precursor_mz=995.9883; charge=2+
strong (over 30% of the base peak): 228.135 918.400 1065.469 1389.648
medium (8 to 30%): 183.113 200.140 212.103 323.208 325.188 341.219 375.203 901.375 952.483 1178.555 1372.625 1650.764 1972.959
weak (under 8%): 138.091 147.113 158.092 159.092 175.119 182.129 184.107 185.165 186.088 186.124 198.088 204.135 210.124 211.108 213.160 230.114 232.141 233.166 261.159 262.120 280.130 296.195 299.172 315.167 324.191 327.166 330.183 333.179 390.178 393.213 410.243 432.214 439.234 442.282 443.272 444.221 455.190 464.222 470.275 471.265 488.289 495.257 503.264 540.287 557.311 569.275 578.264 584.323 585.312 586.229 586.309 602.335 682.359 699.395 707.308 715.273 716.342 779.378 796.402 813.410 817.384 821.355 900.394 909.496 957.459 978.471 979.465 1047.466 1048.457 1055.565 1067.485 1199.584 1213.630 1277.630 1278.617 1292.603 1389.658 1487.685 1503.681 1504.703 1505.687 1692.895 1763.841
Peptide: QVIFNPNLFPNENMEGK
Confidence: 99%
Also possible: none
PTMs: none
Chemical formula: C89H135N23O27S
Calculated mass: 1989.9618 Da
Mass error: +0.1 ppm
Cleavages seen: 15 of 16
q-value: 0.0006
Interpreted peaks: 147.11 y1; 184.11 int NP-28; 185.17 int VI-28; 186.12 y2-18; 200.14 a2; 204.14 y2; 210.12 b2-18; 211.11 b2-17; 212.10 int NP; 213.16 int VI; 228.14 b2; 233.17 int IF-28; 261.16 int IF; 262.12 int FN; 315.17 y3-18; 323.21 b3-18; 324.19 b3-17; 325.19 int PNL; 333.18 y3; 341.22 b3; 375.20 int IFN; 439.23 int NPNL; 455.19 int PNEN; 464.22 y4; 470.28 b4-18; 471.27 b4-17; 488.29 b4; 578.26 y5; 584.32 b5-18; 585.31 b5-17; 586.23 int PNENM; 602.34 b5; 682.36 b6-17; 699.40 b6; 707.31 y6; 715.27 int PNENME; 796.40 b7-17; 817.38 y14-17(2+); 821.36 y7; 900.39 y8-18; 901.38 y8-17; 909.50 b8-17; 918.40 y8; 1047.47 y9-18; 1048.46 y9-17; 1055.57 b9-18; 1065.47 y9; 1178.56 y10; 1292.60 y11; 1372.63 y12-17; 1389.65 y12; 1503.68 y13; 1650.76 y14; 1763.84 y15

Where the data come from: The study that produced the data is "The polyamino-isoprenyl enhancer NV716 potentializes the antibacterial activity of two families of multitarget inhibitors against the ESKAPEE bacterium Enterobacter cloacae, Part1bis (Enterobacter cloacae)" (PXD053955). Organism of origin: Enterobacter cloacae. Sample conditions: strain: ATCC 23355; material: cell lysate; extract: streptavidin enrichment of click-labelled proteins. Digestion: trypsin. Note that the instrument was Q Exactive Plus. Multiply charged fragments may be listed at their singly charged m/z, since the data were charge-deconvoluted.